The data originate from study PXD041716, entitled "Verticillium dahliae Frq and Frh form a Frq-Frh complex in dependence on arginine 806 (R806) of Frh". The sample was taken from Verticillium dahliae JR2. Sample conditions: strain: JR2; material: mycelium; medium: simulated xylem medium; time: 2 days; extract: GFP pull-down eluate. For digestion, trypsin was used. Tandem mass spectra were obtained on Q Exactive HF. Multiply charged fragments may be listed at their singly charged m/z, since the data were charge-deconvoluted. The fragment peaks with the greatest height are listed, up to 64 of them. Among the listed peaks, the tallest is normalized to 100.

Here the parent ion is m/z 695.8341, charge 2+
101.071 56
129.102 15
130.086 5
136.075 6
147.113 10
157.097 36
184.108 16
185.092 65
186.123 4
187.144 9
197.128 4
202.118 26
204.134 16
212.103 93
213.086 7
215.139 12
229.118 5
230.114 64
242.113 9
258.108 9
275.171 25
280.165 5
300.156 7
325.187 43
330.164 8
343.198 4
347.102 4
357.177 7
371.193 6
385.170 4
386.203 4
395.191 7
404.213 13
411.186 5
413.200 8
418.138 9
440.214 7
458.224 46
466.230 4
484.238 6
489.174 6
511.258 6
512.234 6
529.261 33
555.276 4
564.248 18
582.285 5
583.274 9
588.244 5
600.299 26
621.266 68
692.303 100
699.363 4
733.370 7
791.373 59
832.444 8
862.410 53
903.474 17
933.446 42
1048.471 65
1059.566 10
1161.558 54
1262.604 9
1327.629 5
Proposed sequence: [Carbamidomethyl]-ATLDAAVAGC[Carbamidomethyl]EAGK
Match probability: 75%
Measured neutral mass: 1389.654 Da
Peak annotations: a1 101.07, y1-H2O 129.10, y1-NH3 130.09, y1 147.11, y2-H2O 186.12, TL-CO internal 187.14, TL-H2O internal 197.13, a2 202.12, y2 204.13, b2-H2O 212.10, TL internal 215.14, LD internal 229.12, b2 230.11, DAA internal 258.11, y3 275.17, LDA internal 300.16, b3-H2O 325.19, TLD internal 330.16, b3 343.20, GC[Carbamidomethyl]E internal 347.10, DAAV internal 357.18, LDAA internal 371.19, y4-H2O 386.20, y4 404.21, AGC[Carbamidomethyl]E internal 418.14, b4-H2O 440.21, b4 458.22, b5 529.26, y5 564.25, b6-H2O 582.29, b6 600.30, y6 621.27, y7 692.30, b7 699.36, y8 791.37, y9 862.41, y10 933.45, y11 1048.47, y12 1161.56, y13 1262.60